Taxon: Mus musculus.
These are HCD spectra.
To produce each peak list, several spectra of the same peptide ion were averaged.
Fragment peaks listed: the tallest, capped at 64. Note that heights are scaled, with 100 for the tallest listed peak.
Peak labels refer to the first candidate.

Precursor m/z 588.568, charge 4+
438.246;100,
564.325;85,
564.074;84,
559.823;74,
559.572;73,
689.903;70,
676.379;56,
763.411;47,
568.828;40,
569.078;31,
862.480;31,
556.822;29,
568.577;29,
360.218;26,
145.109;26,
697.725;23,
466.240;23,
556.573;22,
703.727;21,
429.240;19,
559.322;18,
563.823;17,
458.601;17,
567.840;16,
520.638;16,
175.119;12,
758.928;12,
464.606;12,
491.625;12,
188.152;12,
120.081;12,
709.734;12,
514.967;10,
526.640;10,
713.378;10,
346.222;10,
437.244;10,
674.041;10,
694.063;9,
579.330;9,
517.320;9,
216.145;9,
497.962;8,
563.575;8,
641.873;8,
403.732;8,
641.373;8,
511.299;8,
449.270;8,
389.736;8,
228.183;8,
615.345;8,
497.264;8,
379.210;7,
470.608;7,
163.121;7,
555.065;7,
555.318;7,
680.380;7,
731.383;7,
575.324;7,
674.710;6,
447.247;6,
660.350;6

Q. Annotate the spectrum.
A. {"120.08": "imm F", "145.11": "cleaved tag", "175.12": "y1", "188.15": "a1", "216.15": "b1", "360.22": "b5++", "379.21": "y3", "403.73": "b6++", "438.25": "b7-H3PO4++", "466.24": "y4", "497.26": "b10+++", "517.32": "internal PFK(itraq4)", "564.07": "parent-H3PO4++++", "564.33": "parent-H3PO4++++ M+1", "567.84": "y9++", "579.33": "y5", "641.37": "y10++", "641.87": "y10++ M+1", "676.38": "y6", "689.90": "y11++", "763.41": "y7", "862.48": "y8"}

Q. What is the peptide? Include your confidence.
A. (itraq4)-ASSGK(itraq4)SS(ph)PFK(itraq4)VSPLSFGR (confidence 0.90); or (itraq4)-ASSGK(itraq4)S(ph)SPFK(itraq4)VSPLSFGR (confidence 0.05)